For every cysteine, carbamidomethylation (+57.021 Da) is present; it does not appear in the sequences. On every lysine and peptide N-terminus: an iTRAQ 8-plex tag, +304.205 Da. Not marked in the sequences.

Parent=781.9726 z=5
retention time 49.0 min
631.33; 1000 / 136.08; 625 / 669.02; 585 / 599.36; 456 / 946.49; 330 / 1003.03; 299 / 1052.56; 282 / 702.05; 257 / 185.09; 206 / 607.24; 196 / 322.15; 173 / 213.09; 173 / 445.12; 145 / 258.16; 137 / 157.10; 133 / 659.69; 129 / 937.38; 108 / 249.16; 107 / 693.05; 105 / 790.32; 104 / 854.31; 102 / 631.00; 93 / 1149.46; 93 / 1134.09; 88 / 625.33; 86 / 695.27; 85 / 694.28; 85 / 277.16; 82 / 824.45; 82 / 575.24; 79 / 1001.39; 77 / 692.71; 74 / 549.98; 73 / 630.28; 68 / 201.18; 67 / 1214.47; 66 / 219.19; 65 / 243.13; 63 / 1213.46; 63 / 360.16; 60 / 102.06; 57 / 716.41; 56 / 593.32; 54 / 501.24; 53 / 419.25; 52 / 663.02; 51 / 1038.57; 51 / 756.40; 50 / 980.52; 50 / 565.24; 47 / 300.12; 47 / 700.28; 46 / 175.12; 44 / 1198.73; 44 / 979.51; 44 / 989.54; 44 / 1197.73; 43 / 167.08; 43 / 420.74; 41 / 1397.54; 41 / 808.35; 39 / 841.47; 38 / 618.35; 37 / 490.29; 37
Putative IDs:
1. NAQFKPHTDEDLVYLEPSPDFCEQDM[Oxidation]R [very strong, 99%]
Error: -5.9 ppm
Backbone bonds with an ion: 18 of 26
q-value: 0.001
Measured neutral mass: 3904.827 Da
Residues whose order the peaks leave open: F4-K5, P6-H7, T8-D9, E10-D11, L15-E16, P17-S18, P19-D20, Q24-D25
What each peak is:
- imm. E, 102.06
- imm. Y, 136.08
- int. PS-CO, 157.10
- int. PS-H2O, 167.08
- y1, 175.12
- int. PS, 185.09
- int. PD, 213.09
- int. LE, 243.13
- int. YL-CO, 249.16
- y2-CH4SO, 258.16
- int. YL, 277.16
- int. SPD, 300.12
- y2, 322.15
- int. PDF, 360.16
- b1, 419.25
- b2, 490.29
- y4-CH4SO, 501.24
- b9+++, 549.98
- y4, 565.24
- y9-CH4SO++, 575.24
- b5++, 599.36
- y9++, 607.24
- b3, 618.35
- y5-CH4SO, 630.28
- b11+++, 631.33
- b12+++, 669.02
- y5, 694.28
- int. PHTDED, 695.27
- b13+++, 702.05
- b7++, 716.41
- b14+++, 756.40
- y6-CH4SO, 790.32
- b9++, 824.45
- y6, 854.31
- y7-CH4SO, 937.38
- b11++, 946.49
- y7, 1001.39
- b12++, 1003.03
- b13++, 1052.56
- b14++, 1134.09
- y9-CH4SO, 1149.46
- b5, 1197.73
- b5 isotope, 1198.73
- y9, 1213.46
- y9 isotope, 1214.47
- y11, 1397.54

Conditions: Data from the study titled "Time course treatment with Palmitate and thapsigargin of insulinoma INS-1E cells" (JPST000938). Sample organism: Rattus rattus. Proteolytic enzyme: trypsin. These are HCD spectra acquired on LTQ Orbitrap Velos.